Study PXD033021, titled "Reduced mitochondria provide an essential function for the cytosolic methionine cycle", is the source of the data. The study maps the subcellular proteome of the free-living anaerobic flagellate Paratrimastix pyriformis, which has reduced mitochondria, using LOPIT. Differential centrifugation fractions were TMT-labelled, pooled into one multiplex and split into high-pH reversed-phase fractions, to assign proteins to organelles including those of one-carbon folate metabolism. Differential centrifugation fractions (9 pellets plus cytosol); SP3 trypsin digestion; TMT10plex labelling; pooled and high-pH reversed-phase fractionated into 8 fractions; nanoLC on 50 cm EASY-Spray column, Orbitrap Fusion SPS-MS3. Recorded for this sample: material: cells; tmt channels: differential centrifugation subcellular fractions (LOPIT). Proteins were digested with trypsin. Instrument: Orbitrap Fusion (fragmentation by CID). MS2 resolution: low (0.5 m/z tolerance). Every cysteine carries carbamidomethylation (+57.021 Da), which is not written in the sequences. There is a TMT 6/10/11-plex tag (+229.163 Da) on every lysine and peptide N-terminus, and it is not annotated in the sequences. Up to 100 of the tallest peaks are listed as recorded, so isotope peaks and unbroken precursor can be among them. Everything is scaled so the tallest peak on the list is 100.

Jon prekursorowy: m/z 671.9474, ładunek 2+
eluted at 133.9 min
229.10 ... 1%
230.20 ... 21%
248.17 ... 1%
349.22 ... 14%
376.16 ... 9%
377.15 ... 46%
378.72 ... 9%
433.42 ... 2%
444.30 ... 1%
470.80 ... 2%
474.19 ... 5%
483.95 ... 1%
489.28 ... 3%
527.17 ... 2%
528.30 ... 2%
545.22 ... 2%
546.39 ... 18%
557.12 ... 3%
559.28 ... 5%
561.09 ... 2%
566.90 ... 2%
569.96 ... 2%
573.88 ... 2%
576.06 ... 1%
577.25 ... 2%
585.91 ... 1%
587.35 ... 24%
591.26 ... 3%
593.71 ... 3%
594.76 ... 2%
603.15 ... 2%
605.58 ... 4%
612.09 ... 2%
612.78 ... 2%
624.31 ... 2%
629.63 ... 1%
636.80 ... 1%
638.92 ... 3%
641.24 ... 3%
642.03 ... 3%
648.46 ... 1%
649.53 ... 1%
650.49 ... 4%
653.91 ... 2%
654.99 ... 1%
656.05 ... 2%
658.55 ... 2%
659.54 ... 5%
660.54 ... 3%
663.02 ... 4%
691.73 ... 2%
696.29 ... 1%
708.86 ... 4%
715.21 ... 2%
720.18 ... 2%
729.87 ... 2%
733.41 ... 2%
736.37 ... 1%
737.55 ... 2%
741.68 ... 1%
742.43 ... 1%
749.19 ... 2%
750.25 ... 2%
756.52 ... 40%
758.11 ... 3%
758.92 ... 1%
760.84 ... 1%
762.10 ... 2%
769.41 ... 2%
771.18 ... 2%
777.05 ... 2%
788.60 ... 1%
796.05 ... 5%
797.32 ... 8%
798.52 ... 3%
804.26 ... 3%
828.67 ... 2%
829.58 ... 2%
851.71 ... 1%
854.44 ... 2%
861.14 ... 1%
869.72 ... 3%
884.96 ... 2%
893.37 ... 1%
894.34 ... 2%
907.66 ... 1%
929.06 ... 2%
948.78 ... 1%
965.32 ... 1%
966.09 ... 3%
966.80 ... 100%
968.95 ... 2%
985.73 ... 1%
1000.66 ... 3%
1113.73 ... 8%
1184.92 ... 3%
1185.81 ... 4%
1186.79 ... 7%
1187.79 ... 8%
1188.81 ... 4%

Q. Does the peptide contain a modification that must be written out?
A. Negative.

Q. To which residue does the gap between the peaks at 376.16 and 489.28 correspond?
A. Here the gap is 113.12, a match for leucine or isoleucine (L/I) with its residue mass of 113.08.

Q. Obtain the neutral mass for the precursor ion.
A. The neutral mass is 1341.880 Da, from (m/z − 1.00728) × 2.

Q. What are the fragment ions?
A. 376.16 y1, 489.28 y2, 546.39 y3, 659.54 y4, 756.52 y5, 378.72 y5²⁺, 869.72 y6, 966.80 y7, 377.15 b1, 474.19 b2, 587.35 b3, 797.32 b5, 854.44 b6, 528.30 y3-H2O, 349.22 a1, 559.28 a3, 663.02 precursor-H2O²⁺, 660.54 y4 iso1, 798.52 b5 iso1

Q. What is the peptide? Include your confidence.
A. FPLPIGLK
Reliability: confident
Not ruled out: none close